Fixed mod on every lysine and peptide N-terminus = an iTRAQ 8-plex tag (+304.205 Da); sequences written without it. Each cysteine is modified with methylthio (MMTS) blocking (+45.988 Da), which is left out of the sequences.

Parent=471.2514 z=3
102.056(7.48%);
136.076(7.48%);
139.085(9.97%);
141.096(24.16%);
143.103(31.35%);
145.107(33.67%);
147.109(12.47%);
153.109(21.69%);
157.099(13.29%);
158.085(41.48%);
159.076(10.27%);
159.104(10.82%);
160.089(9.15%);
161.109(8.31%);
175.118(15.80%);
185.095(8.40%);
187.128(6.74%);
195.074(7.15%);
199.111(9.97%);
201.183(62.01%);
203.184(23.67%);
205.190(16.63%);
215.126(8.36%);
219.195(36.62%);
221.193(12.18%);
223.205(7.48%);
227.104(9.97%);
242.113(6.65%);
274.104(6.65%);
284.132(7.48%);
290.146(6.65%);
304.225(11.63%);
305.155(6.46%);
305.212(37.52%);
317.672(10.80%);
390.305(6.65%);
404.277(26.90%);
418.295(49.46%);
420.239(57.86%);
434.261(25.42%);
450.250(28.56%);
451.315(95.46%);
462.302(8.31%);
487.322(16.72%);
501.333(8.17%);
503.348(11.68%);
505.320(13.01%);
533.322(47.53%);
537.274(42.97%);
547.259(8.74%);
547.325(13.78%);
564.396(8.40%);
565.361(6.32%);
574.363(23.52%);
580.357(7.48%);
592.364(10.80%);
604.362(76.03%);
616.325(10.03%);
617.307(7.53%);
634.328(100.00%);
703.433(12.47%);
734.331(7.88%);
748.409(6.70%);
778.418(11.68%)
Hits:
  ISSADPSGAFR (confidence 99%)
Modifications: only the fixed ones | Elemental formula: C54[13C]7H98N17[15N]O20 | Calculated monoisotopic mass: 1410.7410 Da | Precursor mass error: -6.1 ppm | Matched intensity: 29% | Backbone bonds with an ion: 7 of 10 | From protein: Laminin subunit beta-3 (LAMB3, Q13751) | Location: 706-716 | Taxon: Homo sapiens
Ions assigned: y1 = 175.118; int. PSG = 242.113; int. SAD = 274.104; y2-17 = 305.155; intact tag = 305.212; y6^2+ = 317.672; a1 = 390.305; b1 = 418.295; y4 = 450.250; b2-18 = 487.322; b2 = 505.320; y5 = 537.274; b3 = 592.364; y6-18 = 616.325; y6-17 = 617.307; y6 = 634.328; b5 = 778.418

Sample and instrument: Taxon: Homo sapiens. Sample details: strain: Calu-3; material: cells. Protease for the digest: trypsin. Acquisition was done on TripleTOF 5600.